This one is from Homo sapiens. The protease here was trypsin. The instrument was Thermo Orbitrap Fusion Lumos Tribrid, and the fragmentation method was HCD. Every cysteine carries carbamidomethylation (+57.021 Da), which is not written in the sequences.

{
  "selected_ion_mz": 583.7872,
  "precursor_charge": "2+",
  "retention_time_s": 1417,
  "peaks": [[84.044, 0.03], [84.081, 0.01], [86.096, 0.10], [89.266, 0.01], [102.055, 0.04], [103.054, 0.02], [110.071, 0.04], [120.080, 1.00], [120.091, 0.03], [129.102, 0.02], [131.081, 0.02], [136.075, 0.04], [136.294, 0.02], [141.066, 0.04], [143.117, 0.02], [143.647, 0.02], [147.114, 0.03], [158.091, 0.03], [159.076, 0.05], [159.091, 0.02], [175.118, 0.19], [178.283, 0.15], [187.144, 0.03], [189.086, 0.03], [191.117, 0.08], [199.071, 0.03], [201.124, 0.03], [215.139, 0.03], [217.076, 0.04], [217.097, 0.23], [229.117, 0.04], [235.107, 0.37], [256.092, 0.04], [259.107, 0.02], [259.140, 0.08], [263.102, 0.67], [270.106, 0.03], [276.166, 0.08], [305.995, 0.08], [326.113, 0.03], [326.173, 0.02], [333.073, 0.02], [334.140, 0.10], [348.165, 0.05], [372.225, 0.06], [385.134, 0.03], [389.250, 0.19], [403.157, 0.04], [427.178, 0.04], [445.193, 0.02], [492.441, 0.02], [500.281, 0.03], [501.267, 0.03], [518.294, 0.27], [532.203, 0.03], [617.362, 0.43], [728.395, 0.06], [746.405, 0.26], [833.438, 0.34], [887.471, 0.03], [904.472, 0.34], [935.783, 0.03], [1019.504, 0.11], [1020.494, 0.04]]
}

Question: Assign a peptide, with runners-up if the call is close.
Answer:
* FDASEVELTR 0.99

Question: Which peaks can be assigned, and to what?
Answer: 84.04: imm(E-H2O); 86.10: imm(L/I); 102.06: imm(E); 120.08: imm(F); 131.08: internal AS-CO; 141.07: internal AS-H2O; 158.09: y1-NH3; 159.08: internal AS; 175.12: y1; 187.14: internal LT-CO; 201.12: internal EV-CO; 215.14: internal LT; 229.12: internal EV; 235.11: a2; 259.14: y2-NH3; 263.10: b2; 276.17: y2; 334.14: b3; 372.23: y3-NH3; 389.25: y3; 403.16: b4-H2O; 445.19: internal SEVE; 500.28: y4-H2O; 501.27: y4-NH3; 518.29: y4; 532.20: b5-H2O; 617.36: y5; 728.40: y6-H2O; 746.41: y6; 833.44: y7; 904.47: y8; 1019.50: y9

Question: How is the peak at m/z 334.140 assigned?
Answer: That's b3 at m/z 334.140, in other words the first 3 residues (FDA), charge 1+.

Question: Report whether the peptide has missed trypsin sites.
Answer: It has none.

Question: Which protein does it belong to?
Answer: CCN family member 1 (CCN1, O00622), residues 185 to 194.